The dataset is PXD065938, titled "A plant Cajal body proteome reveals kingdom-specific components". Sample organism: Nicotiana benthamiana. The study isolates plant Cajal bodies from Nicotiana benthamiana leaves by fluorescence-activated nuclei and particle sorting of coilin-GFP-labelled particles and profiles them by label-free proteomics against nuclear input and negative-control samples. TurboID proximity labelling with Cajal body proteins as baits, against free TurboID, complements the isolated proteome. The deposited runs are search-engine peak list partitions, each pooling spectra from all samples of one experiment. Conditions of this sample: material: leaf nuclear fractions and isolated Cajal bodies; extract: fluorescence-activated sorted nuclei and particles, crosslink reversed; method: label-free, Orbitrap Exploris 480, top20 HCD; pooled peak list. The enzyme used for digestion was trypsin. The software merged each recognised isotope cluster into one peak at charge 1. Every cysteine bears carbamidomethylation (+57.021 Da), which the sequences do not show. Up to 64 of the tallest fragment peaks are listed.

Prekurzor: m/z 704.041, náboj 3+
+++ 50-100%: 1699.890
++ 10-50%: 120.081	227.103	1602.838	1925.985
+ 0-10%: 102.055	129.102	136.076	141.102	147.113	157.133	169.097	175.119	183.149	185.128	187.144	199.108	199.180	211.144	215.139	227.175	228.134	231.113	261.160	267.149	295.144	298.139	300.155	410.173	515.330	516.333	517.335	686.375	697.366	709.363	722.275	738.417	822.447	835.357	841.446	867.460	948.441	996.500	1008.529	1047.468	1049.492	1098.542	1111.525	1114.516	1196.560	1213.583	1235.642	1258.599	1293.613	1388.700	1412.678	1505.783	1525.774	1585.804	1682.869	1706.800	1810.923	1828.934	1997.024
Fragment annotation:
102.055 → immonium E
120.081 → immonium F
141.102 → internal AP-CO
157.133 → a2+
169.097 → internal AP
175.119 → y1+
185.128 → b2+
199.108 → internal PE-CO
227.103 → internal PE
261.160 → internal LF
298.139 → internal APE
697.366 → y5+
841.446 → y15-H2O++
1235.642 → y11+
1505.783 → y13+
1585.804 → y14-NH3+
1602.838 → y14+
1682.869 → y15-NH3+
1699.890 → y15+
1810.923 → y16-H2O+
1828.934 → y16+
1925.985 → y17+
1997.024 → y18+
Match: IAPEPPNRPPSGSLFLFDR
Conf.: confident
Alternative assignments: n/a
Modified residues: none | Monoisotopic mass: 2109.1007 Da | Share of listed intensity explained: 70% | Backbone bonds with an ion: 9 of 18 | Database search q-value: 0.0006 | Observed mass: 2109.101 Da | Order not fixed by the main ion series: N7-R8, P9-L14, F15-D18